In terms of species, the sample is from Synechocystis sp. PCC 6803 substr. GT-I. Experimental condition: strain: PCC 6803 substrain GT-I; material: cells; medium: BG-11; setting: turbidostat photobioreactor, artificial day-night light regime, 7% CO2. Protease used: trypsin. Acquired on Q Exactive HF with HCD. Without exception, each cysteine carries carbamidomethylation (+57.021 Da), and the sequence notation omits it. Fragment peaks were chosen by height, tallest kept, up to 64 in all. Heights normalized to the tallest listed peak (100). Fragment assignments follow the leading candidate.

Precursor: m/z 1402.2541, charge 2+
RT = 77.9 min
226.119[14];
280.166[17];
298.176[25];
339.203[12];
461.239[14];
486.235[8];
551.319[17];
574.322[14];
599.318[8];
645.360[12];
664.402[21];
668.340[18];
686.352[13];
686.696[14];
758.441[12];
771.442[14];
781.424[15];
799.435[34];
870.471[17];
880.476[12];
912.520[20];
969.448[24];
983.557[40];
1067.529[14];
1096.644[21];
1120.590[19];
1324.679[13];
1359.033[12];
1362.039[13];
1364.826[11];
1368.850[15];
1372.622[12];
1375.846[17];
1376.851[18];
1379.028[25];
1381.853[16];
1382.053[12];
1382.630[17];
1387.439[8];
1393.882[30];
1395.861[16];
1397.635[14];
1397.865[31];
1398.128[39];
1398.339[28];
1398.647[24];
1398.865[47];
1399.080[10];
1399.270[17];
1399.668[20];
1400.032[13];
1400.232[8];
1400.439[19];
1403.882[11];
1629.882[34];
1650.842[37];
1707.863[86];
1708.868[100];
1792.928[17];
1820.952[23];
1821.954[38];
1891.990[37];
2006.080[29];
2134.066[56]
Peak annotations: y_5 551.319; y_6 664.402; y_8 880.476; y_12 1324.679; y_15 1650.842; y_16 1707.863; y_17 1820.952; y_18 1891.990; b_4 339.203; b_6 599.318; b_7 686.352; b_8 799.435; b_9 912.520; b_10 983.557; b_11 1096.644; b_7-H2O 668.340; b_8-H2O 781.424; b_18-H2O 1792.928; a_8 771.442; internal PGA 226.119; internal PYSI 461.239; internal PGAPY 486.235; internal PYSII 574.322; internal PYSIIA 645.360; y_16 iso1 1708.868; y_17 iso1 1821.954
Suggested sequence: LPGAPYSIIALGPQTAEMITDLGAIYK
Confidence: good
Lower-ranked matches: none in contention
Modifications: none
Molecular formula: C129H207N29O38S
Error: +2.1 ppm
Protein match: Photosystem II assembly lipoprotein Ycf48 (ycf48, P73069)
Position in protein: 134-160
Observed mass: 2802.494 Da